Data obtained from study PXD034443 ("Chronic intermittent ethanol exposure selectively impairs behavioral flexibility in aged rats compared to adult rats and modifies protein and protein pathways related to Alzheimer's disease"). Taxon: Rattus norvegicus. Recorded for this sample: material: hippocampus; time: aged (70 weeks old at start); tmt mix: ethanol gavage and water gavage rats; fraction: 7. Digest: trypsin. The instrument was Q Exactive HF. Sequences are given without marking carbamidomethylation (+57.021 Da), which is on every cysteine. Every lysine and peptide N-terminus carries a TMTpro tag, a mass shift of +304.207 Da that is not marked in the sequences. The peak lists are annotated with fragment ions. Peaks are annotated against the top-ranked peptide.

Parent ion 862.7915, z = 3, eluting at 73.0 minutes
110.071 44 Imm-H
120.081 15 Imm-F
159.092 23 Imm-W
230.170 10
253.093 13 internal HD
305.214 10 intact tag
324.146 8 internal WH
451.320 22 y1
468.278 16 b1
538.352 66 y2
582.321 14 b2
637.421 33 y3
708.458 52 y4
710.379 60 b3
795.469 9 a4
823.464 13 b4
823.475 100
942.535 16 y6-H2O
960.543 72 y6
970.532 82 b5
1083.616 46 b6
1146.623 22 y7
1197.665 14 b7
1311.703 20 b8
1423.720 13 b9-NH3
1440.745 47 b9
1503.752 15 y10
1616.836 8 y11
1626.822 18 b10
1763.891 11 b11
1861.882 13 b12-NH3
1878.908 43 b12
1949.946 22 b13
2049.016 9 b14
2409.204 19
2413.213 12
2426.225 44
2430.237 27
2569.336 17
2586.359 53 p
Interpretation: YNQLFINNEWHDAVSK
Chance of being right: 0.99
Alternatives: none close
Mods: only the fixed ones
Precursor error: +0.1 ppm
Share of listed intensity explained: 80%
Cleavages seen: 15 of 15
From protein: Aldehyde dehydrogenase X, mitochondrial (Aldh1b1, Q66HF8)
Position in protein: 38-53
Organism: Rattus norvegicus
Observed mass: 2585.353 Da
Order not shown by the fragments: none